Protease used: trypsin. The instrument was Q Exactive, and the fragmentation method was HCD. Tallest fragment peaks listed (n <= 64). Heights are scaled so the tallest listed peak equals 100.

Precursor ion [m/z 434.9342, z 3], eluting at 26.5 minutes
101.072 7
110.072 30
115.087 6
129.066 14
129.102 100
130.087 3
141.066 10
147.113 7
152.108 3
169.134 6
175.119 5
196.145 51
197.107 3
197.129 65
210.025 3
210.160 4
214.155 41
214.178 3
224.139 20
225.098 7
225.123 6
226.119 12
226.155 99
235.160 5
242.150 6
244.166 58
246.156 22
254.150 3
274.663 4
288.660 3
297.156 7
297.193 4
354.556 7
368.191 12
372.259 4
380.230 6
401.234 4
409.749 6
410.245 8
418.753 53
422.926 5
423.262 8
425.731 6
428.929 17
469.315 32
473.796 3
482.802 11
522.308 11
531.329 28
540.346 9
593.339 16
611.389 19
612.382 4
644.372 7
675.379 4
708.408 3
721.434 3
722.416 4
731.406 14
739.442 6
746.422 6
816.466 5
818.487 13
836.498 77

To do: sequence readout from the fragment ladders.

Converting the precursor at m/z 434.9342 (3+) to neutral mass gives 1301.781 Da.

y series, C-terminal residue first, counted from water plus a proton (19.018):
y1 147.113: +128.095 = K
y2 244.166: +97.053 = P
y3 372.259: +128.093 = K
y4 469.315: +97.056 = P
y5 540.346: +71.031 = A
y6 611.389: +71.043 = A
y7 739.442: +128.053 = Q
y8 836.498: +97.056 = P
Going from the last y ion to the whole peptide (MH+): 466.29 = a gap, left open

Combined: <gap 466.29>PQAAPKPK. These steps give only the mass of each gap.

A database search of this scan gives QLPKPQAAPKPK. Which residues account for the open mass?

The gap of 466.29 is QLPK, calculated 466.290.
Calculated mass 1301.782 Da; observed 1301.781 Da.

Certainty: 0.99
Matched peaks: 101.072: a1, 129.102: y1-H2O, 130.087: y1-NH3, 147.113: y1, 214.155: a2, 224.139: b2-H2O, 225.123: b2-NH3, 226.119: internal-PQ, 226.155: y2-H2O, 235.160: y4++, 242.150: b2, 244.166: y2, 297.156: internal-PQA, 297.193: internal-APK, 354.556: y10+++, 368.191: internal-PQAA, 372.259: y3, 410.245: y8-NH3++, 418.753: y8++, 428.929: precursor-H2O+++, 469.315: y4, 482.802: y9++, 531.329: y10++, 540.346: y5, 593.339: internal-PKPQAA, 611.389: y6, 675.379: b6-NH3, 722.416: y7-NH3, 739.442: y7, 746.422: b7-NH3, 816.466: b8-H2O, 836.498: y8